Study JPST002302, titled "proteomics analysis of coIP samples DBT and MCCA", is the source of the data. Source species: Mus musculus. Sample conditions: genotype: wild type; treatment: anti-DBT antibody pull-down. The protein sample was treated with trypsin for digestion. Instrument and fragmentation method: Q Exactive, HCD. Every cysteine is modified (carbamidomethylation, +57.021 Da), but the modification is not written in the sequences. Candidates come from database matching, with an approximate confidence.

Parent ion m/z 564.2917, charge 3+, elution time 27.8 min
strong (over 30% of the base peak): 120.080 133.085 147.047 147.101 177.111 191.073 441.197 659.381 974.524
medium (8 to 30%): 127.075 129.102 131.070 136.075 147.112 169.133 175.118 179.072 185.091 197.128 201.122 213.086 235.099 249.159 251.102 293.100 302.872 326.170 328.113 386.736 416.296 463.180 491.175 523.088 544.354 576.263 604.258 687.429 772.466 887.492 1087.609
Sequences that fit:
1) [+26.0157]-IGEDYISDLDQLRK (high, 90%)
Modifications: an acetaldehyde adduct on the N-terminus
Error: -2.4 ppm
Intensity explained: 41%
Bond coverage: 11 of 13
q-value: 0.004
Protein: Glycogen phosphorylase, muscle form (Pygm, Q9WUB3)
Protein positions: 508-521
Order not fixed by the main ion series: I1-G2, L12-R13
Ion assignments:
129.102	y1-H2O+
136.075	imm. Y
147.112	y1+
169.133	a2+
197.128	b2+
326.170	b3+
386.736	y6++
416.296	y3+
441.197	b4+
544.354	y4+
576.263	a5+
604.258	b5+
659.381	y5+
772.466	y6+
887.492	y7+
974.524	y8+
1087.609	y9+